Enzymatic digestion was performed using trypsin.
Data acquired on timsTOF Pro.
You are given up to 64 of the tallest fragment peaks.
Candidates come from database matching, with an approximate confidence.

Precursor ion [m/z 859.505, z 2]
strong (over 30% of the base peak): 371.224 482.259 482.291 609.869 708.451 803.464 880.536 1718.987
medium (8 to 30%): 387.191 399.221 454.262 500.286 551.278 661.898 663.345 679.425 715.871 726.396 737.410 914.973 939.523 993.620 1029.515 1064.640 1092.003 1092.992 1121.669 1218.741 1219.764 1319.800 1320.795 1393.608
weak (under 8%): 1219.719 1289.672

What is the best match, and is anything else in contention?
IEGVTPGALTALLAHVR 0.99

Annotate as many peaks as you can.
399.22 [b(4)]; 482.26 [b(5)-H2O]; 482.29 [y(4)]; 609.87 [y(12)²⁺]; 708.45 [y(6)]; 880.54 [y(8)]; 939.52 [b(10)]; 993.62 [y(9)]; 1064.64 [y(10)]; 1121.67 [y(11)]; 1218.74 [y(12)]; 1319.80 [y(13)]; 1320.80 [y(13) 13C]

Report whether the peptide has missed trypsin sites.
Missed cleavages: none.

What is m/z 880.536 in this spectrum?
The annotation at m/z 880.536 is y(8), which stands for the last 8 residues (TALLAHVR), charge 1+.

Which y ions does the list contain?
y4, y6, y8, y9, y10, y11, y12 and y13.

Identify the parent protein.
tRNA uridine 5-carboxymethylaminomethyl modification enzyme MnmG (mnmG, B8GW33), residues 597 to 613.